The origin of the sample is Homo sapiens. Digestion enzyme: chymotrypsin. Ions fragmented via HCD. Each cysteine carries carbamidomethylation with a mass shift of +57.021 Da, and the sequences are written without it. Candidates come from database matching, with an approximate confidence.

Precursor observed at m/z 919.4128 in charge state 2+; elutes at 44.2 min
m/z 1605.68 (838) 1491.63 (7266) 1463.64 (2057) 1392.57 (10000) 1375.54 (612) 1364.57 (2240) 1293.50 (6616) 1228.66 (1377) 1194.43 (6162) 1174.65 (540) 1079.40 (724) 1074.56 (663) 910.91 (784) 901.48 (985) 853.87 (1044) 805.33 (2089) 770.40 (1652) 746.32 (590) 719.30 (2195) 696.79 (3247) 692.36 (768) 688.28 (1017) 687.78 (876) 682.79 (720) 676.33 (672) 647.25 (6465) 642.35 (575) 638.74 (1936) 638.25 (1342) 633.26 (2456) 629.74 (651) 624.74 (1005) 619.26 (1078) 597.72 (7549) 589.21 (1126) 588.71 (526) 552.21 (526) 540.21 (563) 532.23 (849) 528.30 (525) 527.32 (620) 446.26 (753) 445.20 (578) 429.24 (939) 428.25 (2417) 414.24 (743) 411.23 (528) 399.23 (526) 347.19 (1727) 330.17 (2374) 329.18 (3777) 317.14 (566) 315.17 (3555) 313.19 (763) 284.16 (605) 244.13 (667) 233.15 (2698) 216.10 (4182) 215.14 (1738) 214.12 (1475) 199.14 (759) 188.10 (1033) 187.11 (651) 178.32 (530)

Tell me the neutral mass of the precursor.
Result 1836.811 Da; calc: (m/z − 1.00728) × 2.

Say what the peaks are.
188.10 (QS-28 internal), 199.14 (VV internal), 214.12 (VN internal), 215.14 (y2-18), 216.10 (QS internal), 233.15 (y2), 313.19 (VVN internal), 315.17 (VNT internal), 317.14 (b2), 329.18 (y3-18), 330.17 (y3-17), 347.19 (y3), 414.24 (VVNT internal), 428.25 (y4-18), 429.24 (y4-17), 445.20 (b3), 446.26 (y4), 527.32 (y5-18), 528.30 (y5-17), 532.23 (b4), 540.21 (b9^2), 588.71 (b10-18^2), 589.21 (b10-17^2), 597.72 (b10^2), 619.26 (b5), 638.25 (b11-18^2), 638.74 (b11-17^2), 647.25 (b11^2), 687.78 (b12-18^2), 688.28 (b12-17^2), 696.79 (b12^2), 746.32 (b13^2), 805.33 (b7), 853.87 (b15^2), 910.91 (precursor-17^2), 1079.40 (b9), 1194.43 (b10), 1293.50 (b11), 1364.57 (a12), 1375.54 (b12-17), 1392.57 (b12), 1463.64 (a13), 1491.63 (b13), 1605.68 (b14)

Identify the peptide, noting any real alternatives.
#1 CRQSSGENCDVVVNTL - confident

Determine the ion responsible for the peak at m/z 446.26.
m/z 446.26: y4, the last 4 residues (VNTL), charge 1+.

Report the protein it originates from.
Polymeric immunoglobulin receptor (PIGR, P01833), residues 271 to 286.

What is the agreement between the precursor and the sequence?
The error is +0.9 ppm relative to the theoretical m/z of 919.4120.